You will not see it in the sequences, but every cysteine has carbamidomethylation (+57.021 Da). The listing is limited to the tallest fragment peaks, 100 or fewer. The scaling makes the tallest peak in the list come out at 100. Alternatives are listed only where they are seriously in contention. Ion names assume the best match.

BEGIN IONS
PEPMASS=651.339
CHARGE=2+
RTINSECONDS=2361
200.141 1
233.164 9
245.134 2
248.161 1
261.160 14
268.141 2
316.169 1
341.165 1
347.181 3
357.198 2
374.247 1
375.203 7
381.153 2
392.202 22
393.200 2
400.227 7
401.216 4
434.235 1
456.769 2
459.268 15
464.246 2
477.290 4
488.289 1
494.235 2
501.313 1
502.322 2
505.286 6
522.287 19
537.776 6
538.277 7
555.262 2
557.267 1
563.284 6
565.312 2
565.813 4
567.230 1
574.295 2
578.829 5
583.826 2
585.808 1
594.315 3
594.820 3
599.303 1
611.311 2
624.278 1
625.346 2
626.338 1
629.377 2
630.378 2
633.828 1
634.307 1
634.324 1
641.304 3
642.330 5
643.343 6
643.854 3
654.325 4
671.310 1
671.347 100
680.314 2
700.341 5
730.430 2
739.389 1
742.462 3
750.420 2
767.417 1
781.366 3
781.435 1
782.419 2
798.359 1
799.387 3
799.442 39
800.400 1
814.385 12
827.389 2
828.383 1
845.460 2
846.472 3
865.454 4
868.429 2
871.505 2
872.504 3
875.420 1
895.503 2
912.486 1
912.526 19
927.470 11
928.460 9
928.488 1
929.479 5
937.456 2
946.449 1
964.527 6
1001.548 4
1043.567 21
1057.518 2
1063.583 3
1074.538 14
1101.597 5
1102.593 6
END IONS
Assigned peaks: {"1074.54": "y8", "814.39": "y6", "927.47": "y7", "538.28": "y8++ isotope", "375.20": "b3", "537.78": "y8++", "563.28": "y4", "642.33": "precursor-H2O++", "700.34": "y5", "594.82": "y9++ isotope", "594.32": "y9++", "1057.52": "y8-NH3", "868.43": "b7", "200.14": "a2", "739.39": "b6", "248.16": "y2", "488.29": "b4"}
Proposed peptides:
- NLFINHEWTK (0.99)
PTMs: none
Elemental formula: C61H88N16O16
Bond coverage: 8 of 9
Order not fixed by the main ion series: T9-K10

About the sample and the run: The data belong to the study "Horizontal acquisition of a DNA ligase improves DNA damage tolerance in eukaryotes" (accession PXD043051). This one is from Adineta vaga. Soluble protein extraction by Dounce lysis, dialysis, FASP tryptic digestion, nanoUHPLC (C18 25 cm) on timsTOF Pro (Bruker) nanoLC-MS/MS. Conditions of this sample: material: whole animal soluble protein extract. The protease used was trypsin. These spectra were measured on timsTOF Pro.